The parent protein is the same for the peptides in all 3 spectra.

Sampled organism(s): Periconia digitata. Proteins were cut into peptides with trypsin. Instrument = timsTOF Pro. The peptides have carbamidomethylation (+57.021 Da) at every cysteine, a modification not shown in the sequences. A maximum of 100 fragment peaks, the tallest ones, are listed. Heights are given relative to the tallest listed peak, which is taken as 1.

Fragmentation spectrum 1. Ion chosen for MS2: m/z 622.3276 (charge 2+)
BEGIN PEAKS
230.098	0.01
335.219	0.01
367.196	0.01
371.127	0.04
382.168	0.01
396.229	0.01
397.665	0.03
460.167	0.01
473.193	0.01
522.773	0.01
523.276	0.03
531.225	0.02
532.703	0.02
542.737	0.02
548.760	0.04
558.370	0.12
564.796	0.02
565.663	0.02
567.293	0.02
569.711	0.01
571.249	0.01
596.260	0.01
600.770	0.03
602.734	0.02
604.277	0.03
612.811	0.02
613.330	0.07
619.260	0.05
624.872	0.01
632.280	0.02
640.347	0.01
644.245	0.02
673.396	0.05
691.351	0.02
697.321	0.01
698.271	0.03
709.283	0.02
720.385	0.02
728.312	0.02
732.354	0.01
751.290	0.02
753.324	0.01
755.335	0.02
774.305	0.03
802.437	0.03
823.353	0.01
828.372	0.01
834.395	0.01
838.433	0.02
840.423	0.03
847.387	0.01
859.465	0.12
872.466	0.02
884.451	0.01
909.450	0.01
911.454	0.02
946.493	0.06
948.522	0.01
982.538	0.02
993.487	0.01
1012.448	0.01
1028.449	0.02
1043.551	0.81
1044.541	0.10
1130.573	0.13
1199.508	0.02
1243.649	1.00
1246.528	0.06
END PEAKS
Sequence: LSPSGEDAAIKR (high)
Explained peaks: 1043.551 -> y10 | 1130.573 -> y11 | 859.465 -> y8 | 558.370 -> y5 | 613.330 -> precursor-H2O++ | 946.493 -> y9 | 673.396 -> y6 | 802.437 -> y7 | 828.372 -> b9 | 367.196 -> b4-H2O

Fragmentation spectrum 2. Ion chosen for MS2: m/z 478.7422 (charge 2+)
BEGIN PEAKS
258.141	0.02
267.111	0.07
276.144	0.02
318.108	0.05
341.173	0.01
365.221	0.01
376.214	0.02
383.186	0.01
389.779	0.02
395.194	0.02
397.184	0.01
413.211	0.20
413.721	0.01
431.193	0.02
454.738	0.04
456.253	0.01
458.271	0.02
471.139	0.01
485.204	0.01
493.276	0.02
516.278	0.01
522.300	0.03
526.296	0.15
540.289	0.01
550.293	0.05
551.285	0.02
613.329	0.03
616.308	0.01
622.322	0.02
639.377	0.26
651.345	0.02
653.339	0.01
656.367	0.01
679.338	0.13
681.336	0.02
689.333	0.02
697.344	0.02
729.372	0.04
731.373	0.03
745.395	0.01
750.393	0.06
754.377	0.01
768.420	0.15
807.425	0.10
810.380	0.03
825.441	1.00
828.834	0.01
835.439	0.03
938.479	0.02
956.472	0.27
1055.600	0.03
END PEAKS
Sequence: MGEIIHEK (high)
Explained peaks: 825.441 -> y7 | 639.377 -> y5 | 413.211 -> y3 | 526.296 -> y4 | 768.420 -> y6 | 807.425 -> y7-H2O | 318.108 -> b3 | 810.380 -> b7 | 493.276 -> internal-EIIH | 431.193 -> b4 | 258.141 -> y2-H2O | 681.336 -> b6 | 653.339 -> a6 | 341.173 -> b6++

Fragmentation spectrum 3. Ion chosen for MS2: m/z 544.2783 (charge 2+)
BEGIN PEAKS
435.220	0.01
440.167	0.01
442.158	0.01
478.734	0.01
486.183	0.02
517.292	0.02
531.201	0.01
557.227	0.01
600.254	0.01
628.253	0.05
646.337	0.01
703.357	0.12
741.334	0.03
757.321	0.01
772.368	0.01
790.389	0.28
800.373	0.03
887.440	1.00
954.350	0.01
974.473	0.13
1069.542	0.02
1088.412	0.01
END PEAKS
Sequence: LSPSGEDAAIK (high)
Explained peaks: 887.440 -> y9 | 790.389 -> y8 | 974.473 -> y10 | 703.357 -> y7 | 486.183 -> internal-PSGED | 517.292 -> y5 | 435.220 -> y9-H2O++ | 478.734 -> y10-H2O++ | 646.337 -> y6

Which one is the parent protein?
Protein kinase domain-containing protein (PDIGIT_LOCUS6275, A0A9W4UDX2).

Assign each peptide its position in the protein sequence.
MGEIIHEK (14-21), LSPSGEDAAIK (54-64), LSPSGEDAAIKR (54-65).

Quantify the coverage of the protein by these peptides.
Covered residues: 20/388 (5%).